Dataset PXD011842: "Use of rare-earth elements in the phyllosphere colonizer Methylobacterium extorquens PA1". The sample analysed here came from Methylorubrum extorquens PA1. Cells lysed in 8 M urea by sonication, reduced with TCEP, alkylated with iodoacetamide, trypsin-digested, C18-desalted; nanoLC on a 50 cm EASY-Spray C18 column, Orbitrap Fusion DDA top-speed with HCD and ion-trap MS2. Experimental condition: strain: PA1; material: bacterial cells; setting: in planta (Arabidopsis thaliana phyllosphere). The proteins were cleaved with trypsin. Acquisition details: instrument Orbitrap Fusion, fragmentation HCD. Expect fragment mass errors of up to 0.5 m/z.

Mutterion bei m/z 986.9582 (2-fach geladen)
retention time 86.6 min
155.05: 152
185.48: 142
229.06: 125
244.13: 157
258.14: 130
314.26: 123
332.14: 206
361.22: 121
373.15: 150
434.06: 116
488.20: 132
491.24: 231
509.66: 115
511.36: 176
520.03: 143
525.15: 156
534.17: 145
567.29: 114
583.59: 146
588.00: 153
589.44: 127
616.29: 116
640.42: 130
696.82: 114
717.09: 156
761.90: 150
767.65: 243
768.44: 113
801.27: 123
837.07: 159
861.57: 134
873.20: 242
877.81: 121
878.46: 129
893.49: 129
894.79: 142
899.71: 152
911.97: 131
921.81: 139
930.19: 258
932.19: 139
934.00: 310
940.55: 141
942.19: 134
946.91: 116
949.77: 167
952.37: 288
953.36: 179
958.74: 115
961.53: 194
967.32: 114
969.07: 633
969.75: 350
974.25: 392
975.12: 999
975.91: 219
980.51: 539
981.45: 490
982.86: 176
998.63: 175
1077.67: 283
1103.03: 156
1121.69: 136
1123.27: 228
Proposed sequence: EMAAFAQFGSDLDVSTQR
How sure: 0.60
Could also be: anything else - 0.40
Precursor neutral mass: 1971.902 Da
Labelled peaks: {"b3-H2O": 314.26, "b3": 332.14, "y4": 491.24, "b8-H2O": 878.46, "y10": 1077.67}